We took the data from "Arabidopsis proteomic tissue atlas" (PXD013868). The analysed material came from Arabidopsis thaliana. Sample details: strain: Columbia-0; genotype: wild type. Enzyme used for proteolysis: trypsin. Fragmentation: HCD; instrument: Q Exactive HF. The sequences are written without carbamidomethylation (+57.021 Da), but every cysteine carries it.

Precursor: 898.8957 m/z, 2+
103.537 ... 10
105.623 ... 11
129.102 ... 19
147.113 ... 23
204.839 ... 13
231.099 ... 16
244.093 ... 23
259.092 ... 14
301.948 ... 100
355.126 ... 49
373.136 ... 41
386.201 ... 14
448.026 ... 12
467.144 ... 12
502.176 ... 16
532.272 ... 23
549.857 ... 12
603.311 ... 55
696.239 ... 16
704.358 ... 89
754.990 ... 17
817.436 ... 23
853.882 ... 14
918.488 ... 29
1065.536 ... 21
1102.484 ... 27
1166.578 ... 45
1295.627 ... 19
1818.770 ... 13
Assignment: EENEETM(ox)TLTAEQQK
How sure: confident
Other possibilities: -
PTMs: oxidation on M7; Chemical formula: C71H117N19O33S; Calculated mass: 1795.7782 Da; Bond coverage: 11 of 14; Stretches of unproven order: E12-Q14
Fragment annotation: 129.10 [y(1)-H2O+], 147.11 [y(1)+], 231.10 [a(2)+], 244.09 [int. EN], 259.09 [b(2)+], 355.13 [b(3)-H2O+], 373.14 [b(3)+], 386.20 [y(3)-NH3+], 502.18 [b(4)+], 532.27 [y(4)+], 603.31 [y(5)+], 704.36 [y(6)+], 817.44 [y(7)+], 918.49 [y(8)+], 1065.54 [y(9)+], 1166.58 [y(10)+], 1295.63 [y(11)+]